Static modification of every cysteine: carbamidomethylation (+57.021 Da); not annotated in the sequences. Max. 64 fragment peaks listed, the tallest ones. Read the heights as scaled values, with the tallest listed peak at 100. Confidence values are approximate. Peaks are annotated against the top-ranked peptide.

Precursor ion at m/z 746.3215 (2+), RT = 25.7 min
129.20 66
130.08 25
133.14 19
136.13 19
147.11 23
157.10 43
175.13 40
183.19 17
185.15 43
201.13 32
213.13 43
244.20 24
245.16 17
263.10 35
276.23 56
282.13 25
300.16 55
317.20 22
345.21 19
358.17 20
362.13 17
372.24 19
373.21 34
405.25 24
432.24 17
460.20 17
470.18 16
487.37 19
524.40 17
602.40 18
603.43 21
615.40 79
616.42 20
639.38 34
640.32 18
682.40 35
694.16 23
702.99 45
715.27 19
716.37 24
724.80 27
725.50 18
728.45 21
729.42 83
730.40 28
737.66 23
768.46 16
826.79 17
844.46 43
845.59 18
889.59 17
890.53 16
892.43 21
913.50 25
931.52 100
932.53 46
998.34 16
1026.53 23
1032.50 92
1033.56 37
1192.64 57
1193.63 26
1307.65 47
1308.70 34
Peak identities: y8 (931.52), y9 (1032.50), y6 (729.42), y5 (615.40), y10 (1192.64), y2 (276.23), b3 (300.16), y11 (1307.65), y8+i (932.53), y12(2+) (702.99), y7 (844.46), b2 (185.15), a2 (157.10), y1 (175.13), y9+i (1033.56), y11+i (1308.70), y6+i (730.40), y10+i (1193.63), b3-H2O (282.13), y8-H2O (913.50), y3 (405.25), precursor-H2O(2+) (737.66), y5+i (616.42), y7+i (845.59), b4 (460.20), a4 (432.24)
Proposed peptide: SPDCTSDNPLETR
Estimated probability: 0.99
Lower-ranked matches: nothing close
Backbone bonds with an ion: 11 of 12
Measured neutral mass: 1490.628 Da

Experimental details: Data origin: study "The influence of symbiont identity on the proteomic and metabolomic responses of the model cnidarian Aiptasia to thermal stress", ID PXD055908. The sample material stems from Exaiptasia diaphana. Sample conditions: material: host tissue fraction (symbionts removed). Cleavage enzyme: trypsin. How were the spectra acquired? On Orbitrap Fusion Lumos, using HCD. Fragment tolerance: 0.5 m/z.